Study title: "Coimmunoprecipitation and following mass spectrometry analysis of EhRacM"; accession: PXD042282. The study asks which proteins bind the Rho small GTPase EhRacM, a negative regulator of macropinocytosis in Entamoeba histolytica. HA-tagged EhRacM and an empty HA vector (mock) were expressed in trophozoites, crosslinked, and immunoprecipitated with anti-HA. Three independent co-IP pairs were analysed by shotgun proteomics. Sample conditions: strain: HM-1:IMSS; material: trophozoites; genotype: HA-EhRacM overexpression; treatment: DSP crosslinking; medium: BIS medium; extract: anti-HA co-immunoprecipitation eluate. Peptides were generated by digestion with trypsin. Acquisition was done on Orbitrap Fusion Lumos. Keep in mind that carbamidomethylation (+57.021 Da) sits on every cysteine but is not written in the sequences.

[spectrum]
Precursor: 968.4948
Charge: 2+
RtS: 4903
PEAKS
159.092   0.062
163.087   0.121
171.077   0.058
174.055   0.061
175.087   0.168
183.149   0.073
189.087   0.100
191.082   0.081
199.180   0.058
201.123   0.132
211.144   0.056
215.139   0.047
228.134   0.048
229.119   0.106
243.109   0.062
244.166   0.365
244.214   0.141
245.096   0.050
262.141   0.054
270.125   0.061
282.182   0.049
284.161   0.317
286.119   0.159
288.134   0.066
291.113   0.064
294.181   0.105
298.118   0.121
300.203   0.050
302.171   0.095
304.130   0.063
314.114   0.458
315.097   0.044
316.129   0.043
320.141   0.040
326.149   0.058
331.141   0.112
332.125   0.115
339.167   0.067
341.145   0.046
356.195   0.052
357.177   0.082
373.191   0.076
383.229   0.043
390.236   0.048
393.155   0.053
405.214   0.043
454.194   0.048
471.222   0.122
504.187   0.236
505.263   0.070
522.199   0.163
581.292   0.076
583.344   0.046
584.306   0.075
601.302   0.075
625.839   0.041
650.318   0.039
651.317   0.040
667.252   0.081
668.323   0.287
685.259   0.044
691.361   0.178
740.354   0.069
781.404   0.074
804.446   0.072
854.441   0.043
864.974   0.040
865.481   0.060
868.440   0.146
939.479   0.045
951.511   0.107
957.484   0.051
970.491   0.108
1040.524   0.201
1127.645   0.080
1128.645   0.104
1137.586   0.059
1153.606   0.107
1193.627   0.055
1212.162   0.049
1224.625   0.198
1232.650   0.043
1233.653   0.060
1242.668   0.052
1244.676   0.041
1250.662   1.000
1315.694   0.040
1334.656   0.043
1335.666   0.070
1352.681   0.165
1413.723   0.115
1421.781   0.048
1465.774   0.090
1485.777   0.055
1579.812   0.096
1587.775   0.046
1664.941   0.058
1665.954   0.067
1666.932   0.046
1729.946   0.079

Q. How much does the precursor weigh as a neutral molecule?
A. Evaluating 2 × (m/z − 1.00728) gives 1934.975 Da.

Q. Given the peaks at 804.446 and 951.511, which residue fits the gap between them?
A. The step is 147.065; phenylalanine (F) has residue mass 147.068 and matches it.

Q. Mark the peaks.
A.
y2+ 262.14
y3+ 390.24
y4+ 505.26
y6+ 691.36
y7+ 804.45
y8+ 951.51
y9+ 1137.59
y10+ 1224.63
y11+ 1352.68
y12+ 1465.77
y13+ 1579.81
y14++ 854.44
b2+ 229.12
b3+ 357.18
b4+ 471.22
b5+ 584.31
y11-NH3+ 1335.67
y13-H2O++ 781.40
b3-H2O+ 339.17
b4-NH3+ 454.19
b12-H2O+ 1413.72
a2+ 201.12
internal-LQN 356.20
W immonium 159.09

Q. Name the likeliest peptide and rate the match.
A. DLQNLQSWFISVDKDK
Match confidence: almost certain

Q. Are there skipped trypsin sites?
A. Number missed: 1, directly after K14.